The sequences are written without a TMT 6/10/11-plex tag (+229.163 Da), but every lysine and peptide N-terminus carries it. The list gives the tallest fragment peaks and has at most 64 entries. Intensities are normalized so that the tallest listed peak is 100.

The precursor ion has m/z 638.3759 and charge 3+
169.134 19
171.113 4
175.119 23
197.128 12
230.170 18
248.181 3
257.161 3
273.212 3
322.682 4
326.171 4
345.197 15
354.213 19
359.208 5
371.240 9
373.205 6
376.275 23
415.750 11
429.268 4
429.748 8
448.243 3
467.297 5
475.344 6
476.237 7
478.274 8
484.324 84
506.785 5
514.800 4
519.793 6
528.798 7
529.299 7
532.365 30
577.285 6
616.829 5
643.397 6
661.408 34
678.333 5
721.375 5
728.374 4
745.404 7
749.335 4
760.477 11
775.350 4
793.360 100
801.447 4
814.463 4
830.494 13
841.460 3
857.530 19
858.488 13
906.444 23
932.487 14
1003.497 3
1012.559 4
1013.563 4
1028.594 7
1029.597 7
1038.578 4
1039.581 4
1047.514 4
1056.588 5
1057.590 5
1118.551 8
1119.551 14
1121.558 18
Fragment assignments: 376.275 y(1), 475.344 y(2), 532.365 y(3), 661.408 y(4), 760.477 y(5), 857.530 y(6), 429.268 y(6)++, 322.682 b(3)++, 745.404 b(4), 373.205 b(4)++, 858.488 b(5), 429.748 b(5)++, 478.274 b(6)++, 1056.588 b(7), 528.798 b(7)++, 643.397 y(4)-H2O, 728.374 b(4)-NH3, 841.460 b(5)-NH3, 1038.578 b(7)-H2O, 519.793 b(7)-H2O++, 830.494 a(5), 1028.594 a(7), 326.171 int PVE, 230.170 cleaved tag, 529.299 b(7)++ isotope, 1029.597 a(7) isotope, 1039.581 b(7)-H2O isotope, 1057.590 b(7) isotope
Suggested sequence: REETIPTPVEGVK - 99%
Modifications: only the fixed ones
Elemental formula: C79[13C]8H147N19[15N]2O26
Mass error: +1.2 ppm
Intensity explained: 37%
Bond coverage: 10 of 12
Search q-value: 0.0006
From protein: Phosphoenolpyruvate carboxykinase [GTP] (Pepck1, P20007)

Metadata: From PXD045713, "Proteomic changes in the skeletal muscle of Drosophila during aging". Origin (species): Drosophila melanogaster. Sample details: run type: fraction series; strain: w1118; material: thorax (skeletal muscle), male; mixed conditions: age 1 week and 8 weeks; fraction: 7. Proteolytic enzyme: trypsin. Instrument: Orbitrap Fusion, HCD.